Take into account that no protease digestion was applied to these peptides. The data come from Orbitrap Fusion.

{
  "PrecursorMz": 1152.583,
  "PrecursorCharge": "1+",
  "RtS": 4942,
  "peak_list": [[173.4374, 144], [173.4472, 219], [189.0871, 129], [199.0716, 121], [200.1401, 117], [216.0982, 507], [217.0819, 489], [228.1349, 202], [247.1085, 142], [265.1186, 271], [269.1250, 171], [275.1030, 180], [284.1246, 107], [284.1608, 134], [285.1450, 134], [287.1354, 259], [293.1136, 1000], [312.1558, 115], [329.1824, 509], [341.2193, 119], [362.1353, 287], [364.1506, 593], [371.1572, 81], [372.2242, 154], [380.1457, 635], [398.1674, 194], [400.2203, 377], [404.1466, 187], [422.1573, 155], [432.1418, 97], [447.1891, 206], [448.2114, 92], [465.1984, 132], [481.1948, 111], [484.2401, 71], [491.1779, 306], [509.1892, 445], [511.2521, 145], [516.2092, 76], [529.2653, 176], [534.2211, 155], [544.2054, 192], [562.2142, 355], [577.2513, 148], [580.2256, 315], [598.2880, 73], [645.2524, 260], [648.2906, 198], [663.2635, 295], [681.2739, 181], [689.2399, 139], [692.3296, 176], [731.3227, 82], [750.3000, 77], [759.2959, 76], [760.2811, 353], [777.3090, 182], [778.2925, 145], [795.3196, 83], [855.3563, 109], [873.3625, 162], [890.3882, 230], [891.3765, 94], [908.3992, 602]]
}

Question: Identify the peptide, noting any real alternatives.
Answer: SEYEATNLLI [confident]

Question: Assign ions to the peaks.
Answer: b2 at 217.0819; b3 at 380.1457; b4 at 509.1892; b5 at 580.2256; b6 at 681.2739; b7 at 795.3196; b8 at 908.3992; b5-H2O at 562.2142; b6-H2O at 663.2635; b7-H2O at 777.3090; b7-NH3 at 778.2925; b8-H2O at 890.3882; b8-NH3 at 891.3765; a2 at 189.0871; a4 at 481.1948; int(ATN-H2O) at 269.1250; int(ATN) at 287.1354; int(TNL) at 329.1824; int(NLL) at 341.2193; int(YEA) at 364.1506; int(ATNL) at 400.2203; int(EYE-H2O) at 404.1466; int(EYE) at 422.1573; int(YEAT) at 465.1984

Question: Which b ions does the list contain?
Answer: b2, b3, b4, b5, b6, b7 and b8.

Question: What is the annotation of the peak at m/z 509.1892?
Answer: The ion at m/z 509.1892 is b4, corresponding to the first 4 residues (SEYE), charge 1+.

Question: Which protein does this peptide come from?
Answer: Protein virilizer homolog (VIRMA, Q69YN4), residues 723 to 732.